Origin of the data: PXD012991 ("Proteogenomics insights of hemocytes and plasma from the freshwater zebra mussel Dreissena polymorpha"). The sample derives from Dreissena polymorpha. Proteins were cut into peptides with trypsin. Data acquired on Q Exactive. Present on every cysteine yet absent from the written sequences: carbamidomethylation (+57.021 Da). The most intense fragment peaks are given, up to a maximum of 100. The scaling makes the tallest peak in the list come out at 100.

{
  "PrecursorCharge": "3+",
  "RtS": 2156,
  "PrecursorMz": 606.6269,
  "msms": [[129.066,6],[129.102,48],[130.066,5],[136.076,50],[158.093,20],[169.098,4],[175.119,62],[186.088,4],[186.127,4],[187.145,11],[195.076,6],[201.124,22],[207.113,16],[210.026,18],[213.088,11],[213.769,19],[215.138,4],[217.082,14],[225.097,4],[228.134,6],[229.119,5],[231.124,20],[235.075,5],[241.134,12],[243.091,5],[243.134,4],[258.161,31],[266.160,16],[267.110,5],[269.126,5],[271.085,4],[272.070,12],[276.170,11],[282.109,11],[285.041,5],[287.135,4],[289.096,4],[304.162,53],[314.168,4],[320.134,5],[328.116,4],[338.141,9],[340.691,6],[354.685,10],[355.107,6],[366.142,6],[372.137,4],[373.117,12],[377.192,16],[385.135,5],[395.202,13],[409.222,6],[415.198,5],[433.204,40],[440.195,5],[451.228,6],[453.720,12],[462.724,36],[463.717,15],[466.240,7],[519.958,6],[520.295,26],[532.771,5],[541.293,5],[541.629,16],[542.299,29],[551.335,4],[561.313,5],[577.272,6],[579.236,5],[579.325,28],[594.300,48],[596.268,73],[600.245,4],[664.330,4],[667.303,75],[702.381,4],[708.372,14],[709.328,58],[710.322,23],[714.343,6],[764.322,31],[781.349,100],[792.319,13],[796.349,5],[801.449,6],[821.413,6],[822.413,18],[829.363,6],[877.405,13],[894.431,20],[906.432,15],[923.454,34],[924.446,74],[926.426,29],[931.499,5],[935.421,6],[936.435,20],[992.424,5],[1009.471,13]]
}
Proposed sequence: KHEAIETDINAYEER [0.99]
PTMs: none; Molecular formula: C77H120N22O29; Precursor mass error: -0.2 ppm; Share of listed intensity explained: 54%; Bonds covered: 13 of 14; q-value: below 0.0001; Measured neutral mass: 1816.859 Da
Interpreted peaks:
781.35  y6
667.30  y5
924.45  b8
596.27  y4
175.12  y1
304.16  y2
136.08  immonium Y
433.20  y3
462.72  b8++
764.32  y6-NH3
579.33  b5
201.12  internal DI-CO
158.09  y1-NH3
894.43  y7
266.16  b2
377.19  b3-H2O
906.43  b8-H2O
708.37  b6
217.08  internal TD
395.20  b3
877.41  y7-NH3
1009.47  y8
453.72  b8-H2O++
354.69  b6++
466.24  b4
228.13  internal IN
451.23  internal HEAI
229.12  internal DI
267.11  internal HE
415.20  y3-H2O
579.24  y4-NH3
561.31  b5-H2O
992.42  y8-NH3
243.13  internal IE
287.14  y2-NH3
186.09  internal NA
215.14  internal IE-CO